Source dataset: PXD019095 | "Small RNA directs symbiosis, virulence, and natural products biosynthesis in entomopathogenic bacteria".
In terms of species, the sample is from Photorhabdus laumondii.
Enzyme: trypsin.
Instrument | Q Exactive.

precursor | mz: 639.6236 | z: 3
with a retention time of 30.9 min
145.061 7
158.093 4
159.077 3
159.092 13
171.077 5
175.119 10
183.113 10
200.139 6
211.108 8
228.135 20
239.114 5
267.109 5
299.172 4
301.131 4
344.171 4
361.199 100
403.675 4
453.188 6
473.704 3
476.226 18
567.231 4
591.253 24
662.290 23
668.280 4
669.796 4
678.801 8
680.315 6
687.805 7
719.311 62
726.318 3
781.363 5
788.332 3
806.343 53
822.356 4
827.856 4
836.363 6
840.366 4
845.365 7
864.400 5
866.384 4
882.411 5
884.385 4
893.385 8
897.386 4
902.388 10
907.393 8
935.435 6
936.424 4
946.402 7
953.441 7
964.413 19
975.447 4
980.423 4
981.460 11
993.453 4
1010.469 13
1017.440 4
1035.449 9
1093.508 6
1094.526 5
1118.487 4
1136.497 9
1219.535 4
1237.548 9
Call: INWEHTTAGTSGADDWR (prob. 99%)
Elemental formula: C82H117N25O29; Calculated monoisotopic mass: 1915.8449 Da; Matched intensity: 88%; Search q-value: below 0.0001; Protein match: Type VI secretion system tube protein Hcp (hcp, A0A6L9JS77); Position in protein: 151-167; Species: Photorhabdus laumondii
Fragment ions:
145.061 7 <int(SG)>
158.093 4 <y(1)-17>
159.077 3 <int(GT)>
159.092 13 <W immonium>
171.077 5 <?>
175.119 10 <y(1)>
183.113 10 <?>
200.139 6 <a(2)>
211.108 8 <b(2)-17>
228.135 20 <b(2)>
239.114 5 <int(HT)>
267.109 5 <int(EH)>
299.172 4 <?>
301.131 4 <int(NW)>
344.171 4 <y(2)-17>
361.199 100 <y(2)>
403.675 4 <y(7)^2>
453.188 6 <int(WEH)>
473.704 3 <y(9)-18^2>
476.226 18 <y(3)>
567.231 4 <int(NWEH)>
591.253 24 <y(4)>
662.290 23 <y(5)>
668.280 4 <?>
669.796 4 <?>
678.801 8 <y(13)-18^2>
680.315 6 <b(5)>
687.805 7 <y(13)^2>
719.311 62 <y(6)>
726.318 3 <?>
781.363 5 <b(6)>
788.332 3 <y(7)-18>
806.343 53 <y(7)>
822.356 4 <?>
827.856 4 <?>
836.363 6 <y(15)-18^2>
840.366 4 <?>
845.365 7 <y(15)^2>
864.400 5 <b(7)-18>
866.384 4 <?>
882.411 5 <b(7)>
884.385 4 <?>
893.385 8 <y(16)-18^2>
897.386 4 <?>
902.388 10 <y(16)^2>
907.393 8 <y(8)>
935.435 6 <b(8)-18>
936.424 4 <b(8)-17>
946.402 7 <y(9)-18>
953.441 7 <b(8)>
964.413 19 <y(9)>
975.447 4 <?>
980.423 4 <?>
981.460 11 <?>
993.453 4 <?>
1010.469 13 <b(9)>
1017.440 4 <y(10)-18>
1035.449 9 <y(10)>
1093.508 6 <b(10)-18>
1094.526 5 <b(10)-18 13C>
1118.487 4 <y(11)-18>
1136.497 9 <y(11)>
1219.535 4 <y(12)-18>
1237.548 9 <y(12)>